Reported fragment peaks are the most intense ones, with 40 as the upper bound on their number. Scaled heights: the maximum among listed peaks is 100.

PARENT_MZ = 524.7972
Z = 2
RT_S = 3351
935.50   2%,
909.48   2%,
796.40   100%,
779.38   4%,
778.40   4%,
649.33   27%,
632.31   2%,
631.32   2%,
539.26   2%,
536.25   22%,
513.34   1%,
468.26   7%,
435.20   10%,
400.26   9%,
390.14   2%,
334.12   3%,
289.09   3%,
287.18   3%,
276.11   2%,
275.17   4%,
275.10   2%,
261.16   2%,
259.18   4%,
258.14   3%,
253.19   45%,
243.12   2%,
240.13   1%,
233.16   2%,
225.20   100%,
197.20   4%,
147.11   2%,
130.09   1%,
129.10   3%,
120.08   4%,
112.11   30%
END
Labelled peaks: 147.11 (y1 +K), 275.17 (y2 +Q), 435.20 (y3 +C(cam)), 536.25 (y4 +T), 649.33 (y5 +L), 796.40 (y6 +F), 909.48 (y7 +L), 253.19 (b2 +(+26)-LL), 400.26 (b3 +F), 513.34 (b4 +L), 129.10 (y1-H2O), 130.09 (y1-NH3), 258.14 (y2-NH3), 632.31 (y5-NH3), 778.40 (y6-H2O), 779.38 (y6-NH3), 112.11 (a1), 225.20 (a2), 233.16 (LF-CO internal), 261.16 (LF internal), 289.09 (C(cam)Q internal), 390.14 (TC(cam)Q internal), 120.08 (F immonium)
Assignment: (+26)-LLFLTC(cam)QK (prob. 50%)

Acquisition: Sample details: run type: standard; material: synthetic tryptic peptide pool. MS/MS on Orbitrap Fusion ETD, fragmentation by HCD. The peptides are synthetic standards.